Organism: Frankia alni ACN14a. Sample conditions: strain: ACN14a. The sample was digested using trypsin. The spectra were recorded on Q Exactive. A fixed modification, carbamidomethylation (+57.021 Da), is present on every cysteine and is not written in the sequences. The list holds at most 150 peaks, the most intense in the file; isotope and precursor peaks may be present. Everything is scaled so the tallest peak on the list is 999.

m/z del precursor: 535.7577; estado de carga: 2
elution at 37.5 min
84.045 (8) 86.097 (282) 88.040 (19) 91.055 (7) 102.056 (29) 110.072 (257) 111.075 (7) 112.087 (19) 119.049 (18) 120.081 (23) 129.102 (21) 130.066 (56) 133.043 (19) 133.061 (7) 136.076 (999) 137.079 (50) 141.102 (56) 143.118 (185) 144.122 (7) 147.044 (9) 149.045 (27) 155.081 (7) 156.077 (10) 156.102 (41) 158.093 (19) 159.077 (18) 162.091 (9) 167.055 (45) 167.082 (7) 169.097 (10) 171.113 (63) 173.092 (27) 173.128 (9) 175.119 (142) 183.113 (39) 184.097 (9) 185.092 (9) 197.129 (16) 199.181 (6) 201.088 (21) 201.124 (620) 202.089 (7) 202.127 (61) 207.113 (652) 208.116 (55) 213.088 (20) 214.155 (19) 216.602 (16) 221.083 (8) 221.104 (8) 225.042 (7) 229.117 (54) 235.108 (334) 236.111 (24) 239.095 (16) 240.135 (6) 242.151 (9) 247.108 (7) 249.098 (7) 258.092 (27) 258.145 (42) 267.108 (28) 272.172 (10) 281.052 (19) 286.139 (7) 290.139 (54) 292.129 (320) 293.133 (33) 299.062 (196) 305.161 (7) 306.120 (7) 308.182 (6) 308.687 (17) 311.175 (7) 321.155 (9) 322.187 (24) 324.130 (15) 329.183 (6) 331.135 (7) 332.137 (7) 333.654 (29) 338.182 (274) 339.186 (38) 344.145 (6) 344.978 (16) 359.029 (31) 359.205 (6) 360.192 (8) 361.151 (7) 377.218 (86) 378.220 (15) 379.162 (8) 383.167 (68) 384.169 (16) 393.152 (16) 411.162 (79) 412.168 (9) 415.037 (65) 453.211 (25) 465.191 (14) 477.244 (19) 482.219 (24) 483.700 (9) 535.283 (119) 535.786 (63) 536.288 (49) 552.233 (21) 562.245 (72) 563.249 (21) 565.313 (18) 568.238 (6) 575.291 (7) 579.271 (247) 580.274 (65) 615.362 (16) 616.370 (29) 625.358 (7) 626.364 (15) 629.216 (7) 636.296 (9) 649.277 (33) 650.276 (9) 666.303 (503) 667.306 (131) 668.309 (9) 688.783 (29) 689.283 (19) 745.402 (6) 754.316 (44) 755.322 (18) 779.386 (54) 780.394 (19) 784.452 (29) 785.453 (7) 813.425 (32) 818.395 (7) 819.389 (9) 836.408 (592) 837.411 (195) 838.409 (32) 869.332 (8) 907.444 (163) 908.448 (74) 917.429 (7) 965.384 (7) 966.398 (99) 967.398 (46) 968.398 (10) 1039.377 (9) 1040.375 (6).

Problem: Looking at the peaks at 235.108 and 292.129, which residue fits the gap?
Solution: The gap is 57.021, which matches glycine (G), residue mass 57.021.

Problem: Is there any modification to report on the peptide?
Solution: No, nothing to report.

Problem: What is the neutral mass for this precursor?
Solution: In daltons, 1069.501, from (m/z − 1.00728) × 2.

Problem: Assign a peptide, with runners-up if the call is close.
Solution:
1. YAGISPCFR 99%

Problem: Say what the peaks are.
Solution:
ion	m/z
imm. Y	136.076
a2+	207.113
int. IS	201.124
y7+	836.408
y5+	666.303
b2+	235.108
b3+	292.129
imm. L/I	86.097
y4+	579.271
y7+ 13C	837.411
int. GI-CO	143.118
y8+	907.444
y1+	175.119
y5+ 13C	667.306
y8+ 13C	908.448
y4-NH3+	562.245
y4+ 13C	580.274
int. GI	171.113
int. IS 13C	202.127
a2+ 13C	208.116
y6+	779.386
y4++	290.139
imm. Y 13C	137.079
int. GIS	258.145
int. IS-H2O	183.113
y5-NH3+	649.277
b3+ 13C	293.133
y7+ 13C2	838.409
y5++	333.654
int. PC	258.092
y3+	482.219
y2+	322.187
b2+ 13C	236.111
imm. F	120.081
y4-NH3+ 13C	563.249
y6+ 13C	780.394
imm. R-NH3	112.087
imm. C(cam)	133.043
y1-NH3+	158.093
y3-NH3+	465.191
y5-NH3+ 13C	650.276
y5+ 13C2	668.309
y7-NH3+	819.389
int. SP	185.092
int. AGI	242.151
int. IS-CO	173.128
int. GI-CO 13C	144.122
int. SP-H2O	167.082
y7-H2O+	818.395
y2-NH3+	305.161
int. GIS-H2O	240.135
int. AGIS	329.183